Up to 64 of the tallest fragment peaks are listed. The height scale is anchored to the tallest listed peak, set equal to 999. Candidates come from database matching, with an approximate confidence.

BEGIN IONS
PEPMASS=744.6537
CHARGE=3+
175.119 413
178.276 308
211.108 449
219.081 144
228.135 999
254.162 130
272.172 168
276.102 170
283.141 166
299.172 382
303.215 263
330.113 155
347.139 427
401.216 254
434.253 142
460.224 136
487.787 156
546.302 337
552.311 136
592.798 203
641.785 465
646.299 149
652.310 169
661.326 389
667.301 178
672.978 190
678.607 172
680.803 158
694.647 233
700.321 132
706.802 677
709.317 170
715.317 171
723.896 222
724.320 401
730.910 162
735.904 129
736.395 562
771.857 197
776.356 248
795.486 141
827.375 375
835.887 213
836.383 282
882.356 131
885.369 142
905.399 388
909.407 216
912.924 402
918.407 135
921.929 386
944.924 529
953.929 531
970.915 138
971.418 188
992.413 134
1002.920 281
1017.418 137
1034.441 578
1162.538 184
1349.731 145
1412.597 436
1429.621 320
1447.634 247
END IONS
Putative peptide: VQAM(+15.99)QISS(+79.97)EKEEDDNEKR
Chance of being right: 0.90
Also possible: VQAM(+15.99)QIS(+79.97)SEKEEDDNEKR - 0.05
Positional isomers that this scan does not fully resolve.
Chemical formula: C85H143N26O40PS | Share of listed intensity explained: 44% | Measured neutral mass: 2230.939 Da
Peak labels, assuming the first: 228.135 b2 | 1034.441 y8 | 953.929 y16-H3PO4++ | 211.108 b2-NH3 | 347.139 internal QAM(+15.99) | 175.119 y1 | 724.320 y12-H3PO4++ | 661.326 y5 | 905.399 y7 | 299.172 b3 | 546.302 y4 | 1002.920 y16++ | 303.215 y2 | 776.356 y6 | 1447.634 y12-H3PO4 | 971.418 y16-CH4SO++ iso1 | 1162.538 y9 | 680.803 y11-H3PO4++ | 646.299 y10++ | 885.369 y14-NH3++ | 970.915 y16-CH4SO++ | 1017.418 y8-NH3 | 460.224 internal AM(+15.99)QI | 918.407 y15-H3PO4++

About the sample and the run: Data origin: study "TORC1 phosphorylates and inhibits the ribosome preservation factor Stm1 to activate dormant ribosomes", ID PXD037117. Species listed for the study: Saccharomyces cerevisiae and Homo sapiens. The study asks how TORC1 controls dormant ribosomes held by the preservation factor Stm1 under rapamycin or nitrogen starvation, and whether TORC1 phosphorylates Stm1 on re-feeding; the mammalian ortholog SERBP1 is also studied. Sample details: extract: phosphopeptides (Fe(III)-IMAC enrichment). The peptides were measured on Orbitrap Fusion Lumos.